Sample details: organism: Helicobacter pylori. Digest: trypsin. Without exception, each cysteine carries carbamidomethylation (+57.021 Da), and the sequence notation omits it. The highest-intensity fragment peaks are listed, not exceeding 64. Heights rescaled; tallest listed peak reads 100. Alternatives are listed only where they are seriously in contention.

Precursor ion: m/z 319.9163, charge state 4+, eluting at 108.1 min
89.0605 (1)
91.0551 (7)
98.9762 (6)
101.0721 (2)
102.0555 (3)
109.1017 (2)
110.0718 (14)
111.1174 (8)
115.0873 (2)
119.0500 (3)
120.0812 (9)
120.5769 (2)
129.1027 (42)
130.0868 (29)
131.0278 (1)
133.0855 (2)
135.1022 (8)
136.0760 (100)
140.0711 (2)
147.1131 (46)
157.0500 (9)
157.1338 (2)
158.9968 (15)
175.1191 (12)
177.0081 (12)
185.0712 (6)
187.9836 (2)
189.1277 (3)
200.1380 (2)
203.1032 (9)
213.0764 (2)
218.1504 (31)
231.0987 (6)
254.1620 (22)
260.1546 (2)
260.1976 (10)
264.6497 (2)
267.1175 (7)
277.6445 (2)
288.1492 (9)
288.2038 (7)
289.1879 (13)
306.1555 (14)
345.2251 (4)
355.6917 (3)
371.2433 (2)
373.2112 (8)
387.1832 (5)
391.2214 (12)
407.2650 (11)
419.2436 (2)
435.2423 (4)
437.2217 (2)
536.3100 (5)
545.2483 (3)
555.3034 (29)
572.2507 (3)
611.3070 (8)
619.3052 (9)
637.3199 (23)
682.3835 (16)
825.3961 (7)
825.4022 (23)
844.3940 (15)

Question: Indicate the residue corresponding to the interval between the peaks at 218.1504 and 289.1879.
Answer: The gap amounts to 71.0375; the matching residue is alanine (A) at residue mass 71.0371.

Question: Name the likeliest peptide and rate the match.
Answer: RPHYGVDYAAK
Assignment confidence: firm, 99%

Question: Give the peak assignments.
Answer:
136.08,Imm-Y
147.11,y1+
129.10,y1-H2O+
218.15,y2+
130.09,y1-NH3+
825.40,b7+
254.16,b2+
306.16,b5++
110.07,Imm-H
289.19,y3+
391.22,b3+
373.21,b3-H2O+
611.31,b5+
355.69,b6++
200.14,y2-H2O+
277.64,b4++

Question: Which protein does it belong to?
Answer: Metalloendopeptidase like protein (NCTC13338_01021, A0A377IRH3, Helicobacter pylori), residues 260 to 270; it is shared, with other genes numbering 37.

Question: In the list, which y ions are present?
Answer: y1, y2 and y3.